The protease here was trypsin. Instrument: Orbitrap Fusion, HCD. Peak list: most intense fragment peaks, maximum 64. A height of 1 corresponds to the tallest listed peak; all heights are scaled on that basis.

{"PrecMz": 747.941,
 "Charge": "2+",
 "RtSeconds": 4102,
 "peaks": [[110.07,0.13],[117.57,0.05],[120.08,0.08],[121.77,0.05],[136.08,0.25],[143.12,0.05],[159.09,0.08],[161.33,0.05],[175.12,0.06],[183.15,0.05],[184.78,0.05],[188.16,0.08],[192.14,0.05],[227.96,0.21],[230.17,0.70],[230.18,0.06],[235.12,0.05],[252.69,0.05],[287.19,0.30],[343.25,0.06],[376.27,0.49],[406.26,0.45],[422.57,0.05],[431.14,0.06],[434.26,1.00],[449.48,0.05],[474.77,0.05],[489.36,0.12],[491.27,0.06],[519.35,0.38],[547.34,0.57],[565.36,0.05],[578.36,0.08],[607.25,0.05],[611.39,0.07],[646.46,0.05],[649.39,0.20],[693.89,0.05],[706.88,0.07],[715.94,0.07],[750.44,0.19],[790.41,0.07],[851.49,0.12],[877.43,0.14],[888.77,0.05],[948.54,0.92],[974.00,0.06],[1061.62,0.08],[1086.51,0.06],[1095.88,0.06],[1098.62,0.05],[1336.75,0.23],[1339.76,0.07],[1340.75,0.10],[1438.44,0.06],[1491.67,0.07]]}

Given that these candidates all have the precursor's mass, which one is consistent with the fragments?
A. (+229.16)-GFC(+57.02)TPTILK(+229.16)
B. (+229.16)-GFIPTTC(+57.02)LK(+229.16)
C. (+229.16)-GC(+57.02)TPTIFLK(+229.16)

B - (+229.16)-GFIPTTC(+57.02)LK(+229.16). Totals of matched b and y ions: 5 for A, 11 for B and 3 for C.

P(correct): 99%
Interpreted peaks:
  434.26 b2
  948.54 y6
  230.17 whole tag
  547.34 b3
  376.27 y1
  406.26 a2
  519.35 a3
  287.19 b1
  649.39 y3
  750.44 y4
  851.49 y5
  489.36 y2
  1061.62 y7
  120.08 immonium F
  474.77 y6^2+